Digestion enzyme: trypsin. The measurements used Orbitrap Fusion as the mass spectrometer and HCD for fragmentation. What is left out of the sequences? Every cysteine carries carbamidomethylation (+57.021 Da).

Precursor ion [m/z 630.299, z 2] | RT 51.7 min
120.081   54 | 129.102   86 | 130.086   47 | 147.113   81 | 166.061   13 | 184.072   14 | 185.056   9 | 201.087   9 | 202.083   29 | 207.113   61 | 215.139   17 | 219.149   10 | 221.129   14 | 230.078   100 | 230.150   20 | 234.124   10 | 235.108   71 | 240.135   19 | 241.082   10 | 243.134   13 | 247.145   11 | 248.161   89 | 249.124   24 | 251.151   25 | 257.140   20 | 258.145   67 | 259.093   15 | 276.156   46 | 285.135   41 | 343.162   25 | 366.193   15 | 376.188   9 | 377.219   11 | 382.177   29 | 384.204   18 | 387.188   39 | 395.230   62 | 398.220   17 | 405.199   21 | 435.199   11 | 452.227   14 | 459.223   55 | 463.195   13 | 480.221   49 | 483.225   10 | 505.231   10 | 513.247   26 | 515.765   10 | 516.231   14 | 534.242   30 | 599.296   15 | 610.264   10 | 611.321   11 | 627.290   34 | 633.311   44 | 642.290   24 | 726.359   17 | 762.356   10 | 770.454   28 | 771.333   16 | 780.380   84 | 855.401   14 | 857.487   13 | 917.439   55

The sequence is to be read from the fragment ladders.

The precursor m/z of 630.299 at charge 2+ translates to a neutral mass of 1258.583 Da.

Stepping through the y ions from the C-terminus, beginning from water plus a proton (19.018):
y1 147.113: +128.095 = K
y2 276.156: +129.043 = E
y3 405.199: +129.043 = E
y4 534.242: +129.043 = E
y5 633.311: +99.069 = V
y6 780.380: +147.069 = F
y7 917.439: +137.059 = H
What remains between the final y ion and the whole peptide (MH+)? 342.15 = a gap (residues unknown)

The b series is read from the N-terminus and starts from a proton (1.007):
b2 230.078: +229.071 = a gap that could be D + N
b3 343.162: +113.084 = L/I
b4 480.221: +137.059 = H
b5 627.290: +147.069 = F
b6 726.359: +99.069 = V
b7 855.401: +129.042 = E
MH+ less water exceeds the last b ion by 386.18, corresponding to a gap (residues unknown)

From these steps alone: {229.071}LHFVEEEK. Each L may be isoleucine.

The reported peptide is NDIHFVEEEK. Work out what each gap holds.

ND accounts for the 229.071 gap (calc. 229.070).
Peptide mass: 1258.583 Da (calculated).

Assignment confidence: very high
Matched peaks:
147.113	y(1)
276.156	y(2)
405.199	y(3)
534.242	y(4)
633.311	y(5)
780.380	y(6)
917.439	y(7)
459.223	y(7)(2+)
515.765	y(8)(2+)
230.078	b(2)
343.162	b(3)
480.221	b(4)
627.290	b(5)
726.359	b(6)
855.401	b(7)
129.102	y(1)-H2O
130.086	y(1)-NH3
258.145	y(2)-H2O
387.188	y(3)-H2O
516.231	y(4)-H2O
382.177	y(6)-NH3(2+)
463.195	b(4)-NH3
610.264	b(5)-NH3
202.083	a(2)
452.227	a(4)
599.296	a(5)
219.149	int(FV-CO)
241.082	int(EE-H2O)
247.145	int(FV)
251.151	int(IH)
257.140	int(HF-CO)
259.093	int(EE)
285.135	int(HF)
376.188	int(FVE)
384.204	int(HFV)
398.220	int(IHF)
505.231	int(FVEE)
513.247	int(DIHF)
120.081	imm. F